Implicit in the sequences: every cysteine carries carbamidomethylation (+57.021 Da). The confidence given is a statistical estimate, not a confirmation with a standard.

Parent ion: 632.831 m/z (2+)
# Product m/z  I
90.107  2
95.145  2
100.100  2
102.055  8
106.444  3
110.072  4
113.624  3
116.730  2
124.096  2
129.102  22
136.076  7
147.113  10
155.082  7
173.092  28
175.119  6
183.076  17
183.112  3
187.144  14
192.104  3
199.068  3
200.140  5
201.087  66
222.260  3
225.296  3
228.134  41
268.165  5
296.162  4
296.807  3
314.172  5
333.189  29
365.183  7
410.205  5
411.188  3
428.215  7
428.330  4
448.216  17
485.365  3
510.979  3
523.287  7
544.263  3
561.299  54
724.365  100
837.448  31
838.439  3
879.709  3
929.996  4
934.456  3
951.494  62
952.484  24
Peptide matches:
- EAINLYLDSAR	99%
Elemental formula: C55H89N15O19
Theoretical neutral mass: 1263.6459 Da
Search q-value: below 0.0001
Protein match: CopG family transcriptional regulator (NVIE_002820, A0A060HFW5)
Residues: 28-38
Taxon: Nitrososphaera viennensis
Observed mass: 1263.647 Da
Order taken from the database: E1-A2, S9-A10
Ions assigned: y1 175.119 | y3 333.189 | y4 448.216 | y5 561.299 | y6 724.365 | y7 837.448 | y8 951.494 | b2 201.087 | b3 314.172 | b4 428.215 | b2-H2O 183.076 | b3-H2O 296.162 | b4-H2O 410.205 | b4-NH3 411.188 | b5-H2O 523.287 | a1 102.055 | a2 173.092 | internal IN-CO 200.140 | internal IN 228.134 | immonium Y 136.076

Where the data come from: This sample is of Nitrososphaera viennensis EN76 origin. The sample: strain: EN76; material: cells; treatment: copper limitation (TETA chelator); time: 13 days; extract: TRIzol protein extract. Proteins were cut into peptides with trypsin. Instrument for these spectra: Q Exactive Plus. The software merged each recognised isotope cluster into one peak at charge 1.